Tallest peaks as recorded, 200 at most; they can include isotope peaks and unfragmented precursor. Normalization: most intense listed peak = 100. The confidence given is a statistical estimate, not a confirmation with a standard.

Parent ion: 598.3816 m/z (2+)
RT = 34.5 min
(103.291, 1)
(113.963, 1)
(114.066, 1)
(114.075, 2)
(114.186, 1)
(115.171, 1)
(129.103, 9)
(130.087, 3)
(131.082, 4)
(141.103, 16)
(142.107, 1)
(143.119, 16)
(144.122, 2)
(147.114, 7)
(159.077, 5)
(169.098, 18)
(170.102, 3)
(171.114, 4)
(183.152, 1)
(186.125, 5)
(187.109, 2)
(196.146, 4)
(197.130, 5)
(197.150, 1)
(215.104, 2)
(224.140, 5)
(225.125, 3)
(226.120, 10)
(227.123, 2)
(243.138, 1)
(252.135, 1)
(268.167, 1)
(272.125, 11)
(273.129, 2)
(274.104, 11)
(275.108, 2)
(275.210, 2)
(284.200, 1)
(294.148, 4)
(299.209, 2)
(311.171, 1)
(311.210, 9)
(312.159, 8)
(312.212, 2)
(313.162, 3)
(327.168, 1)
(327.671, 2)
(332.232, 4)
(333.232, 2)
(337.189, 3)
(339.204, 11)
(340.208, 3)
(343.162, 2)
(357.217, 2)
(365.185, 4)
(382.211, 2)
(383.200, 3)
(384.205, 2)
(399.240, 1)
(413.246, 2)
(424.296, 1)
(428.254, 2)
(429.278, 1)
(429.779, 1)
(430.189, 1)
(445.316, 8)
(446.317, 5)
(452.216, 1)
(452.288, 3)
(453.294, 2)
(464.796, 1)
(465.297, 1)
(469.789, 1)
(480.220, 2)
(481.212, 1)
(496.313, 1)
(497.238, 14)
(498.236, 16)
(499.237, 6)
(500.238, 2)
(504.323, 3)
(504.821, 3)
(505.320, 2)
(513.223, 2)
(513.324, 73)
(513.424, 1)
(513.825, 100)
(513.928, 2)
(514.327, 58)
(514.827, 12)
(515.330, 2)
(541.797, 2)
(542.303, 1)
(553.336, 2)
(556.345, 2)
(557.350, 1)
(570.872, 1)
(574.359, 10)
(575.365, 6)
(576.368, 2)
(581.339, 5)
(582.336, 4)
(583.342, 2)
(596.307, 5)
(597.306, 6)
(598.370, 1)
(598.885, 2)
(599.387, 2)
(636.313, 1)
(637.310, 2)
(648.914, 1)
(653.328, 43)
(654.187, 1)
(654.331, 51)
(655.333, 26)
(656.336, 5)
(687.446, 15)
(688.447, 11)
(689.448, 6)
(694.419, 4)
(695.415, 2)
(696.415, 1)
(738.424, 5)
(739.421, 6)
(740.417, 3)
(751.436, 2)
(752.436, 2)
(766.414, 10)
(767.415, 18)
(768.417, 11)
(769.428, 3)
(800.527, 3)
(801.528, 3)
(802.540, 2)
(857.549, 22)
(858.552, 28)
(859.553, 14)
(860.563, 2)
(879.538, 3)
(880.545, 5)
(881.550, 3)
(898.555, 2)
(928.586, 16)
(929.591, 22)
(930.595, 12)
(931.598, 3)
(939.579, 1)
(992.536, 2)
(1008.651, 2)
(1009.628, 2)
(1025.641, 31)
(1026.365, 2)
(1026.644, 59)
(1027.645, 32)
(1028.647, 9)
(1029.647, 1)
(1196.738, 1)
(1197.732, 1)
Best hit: GIPAGLIELGKK
Assignment confidence: 0.99
Precursor error: +12.6 ppm; Backbone bonds with an ion: 10 of 11; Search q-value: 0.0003; Source protein: L-threonine dehydrogenase (C3Y92_00550, A0A4P6HFU0); Residues: 339-350; Termini: one end was not made by the enzyme; Stretches of unproven order: G1-I2
Assignments: y1 = 147.114 | y2 = 275.210 | y3 = 332.232 | y4 = 445.316 | y5 = 574.359 | y6 = 687.446 | y7 = 800.527 | y8 = 857.549 | y8^2 = 429.278 | y9 = 928.586 | y9^2 = 464.796 | y10 = 1025.641 | y10^2 = 513.324 | b2 = 171.114 | b3 = 268.167 | b4 = 339.204 | b8 = 751.436 | y1-H2O = 129.103 | y1-NH3 = 130.087 | y5-H2O = 556.345 | y10-H2O^2 = 504.323 | a2 = 143.119 | a4 = 311.210 | int. PAG = 226.120 | int. GLI = 284.200 | int. LGK = 299.209 | int. ELGK = 428.254 | int. PAGLI = 452.288 | a2 13C = 144.122 | int. PAG 13C = 227.123 | a4 13C = 312.212 | y3 13C = 333.232 | b4 13C = 340.208 | y8^2 13C = 429.779 | y4 13C = 446.317 | int. PAGLI 13C = 453.294 | y9^2 13C = 465.297 | y10-H2O^2 13C = 504.821 | y10-H2O^2 13C2 = 505.320 | y5 13C = 575.365 | y5 13C2 = 576.368 | y6 13C = 688.447 | y6 13C2 = 689.448 | b8 13C = 752.436 | y7 13C = 801.528

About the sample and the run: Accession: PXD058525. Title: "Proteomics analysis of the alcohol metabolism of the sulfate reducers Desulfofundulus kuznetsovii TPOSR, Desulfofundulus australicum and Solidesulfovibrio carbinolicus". Experimental condition: material: cells; genotype: wild type; treatment: electron donor: methanol; dose: 20 mM; medium: sulfate basal medium with cobalt and vitamin B12; time: mid-exponential phase. Protease for the digest: trypsin. These are HCD spectra acquired on Orbitrap Exploris 480.